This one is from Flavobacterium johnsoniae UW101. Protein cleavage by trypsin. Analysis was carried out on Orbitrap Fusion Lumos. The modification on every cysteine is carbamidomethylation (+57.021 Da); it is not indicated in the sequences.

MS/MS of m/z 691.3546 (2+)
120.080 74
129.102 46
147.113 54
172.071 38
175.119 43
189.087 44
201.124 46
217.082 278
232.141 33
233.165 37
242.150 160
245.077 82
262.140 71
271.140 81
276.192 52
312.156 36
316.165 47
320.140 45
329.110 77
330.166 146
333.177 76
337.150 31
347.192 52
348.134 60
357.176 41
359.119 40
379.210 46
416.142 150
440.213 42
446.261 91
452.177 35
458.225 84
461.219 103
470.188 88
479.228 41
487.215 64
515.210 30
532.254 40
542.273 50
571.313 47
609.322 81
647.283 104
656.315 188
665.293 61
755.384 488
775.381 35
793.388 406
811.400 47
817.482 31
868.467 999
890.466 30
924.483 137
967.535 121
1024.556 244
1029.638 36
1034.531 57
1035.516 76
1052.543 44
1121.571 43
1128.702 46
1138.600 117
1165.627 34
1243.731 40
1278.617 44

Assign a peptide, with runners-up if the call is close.
TDLQLW(ox)YLADK (confidence 90%)

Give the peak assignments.
mz,ion
147.113,y1
262.140,y2
333.177,y3
446.261,y4
609.322,y5
811.400,y6
924.483,y7
1052.543,y8
1165.627,y9
217.082,b2
330.166,b3
458.225,b4
571.313,b5
129.102,y1-H2O
793.388,y6-H2O
1034.531,y8-H2O
1035.516,y8-NH3
312.156,b3-H2O
440.213,b4-H2O
189.087,a2
357.176,internal DLQ
479.228,internal LW(ox)Y

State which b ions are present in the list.
b2, b3, b4 and b5.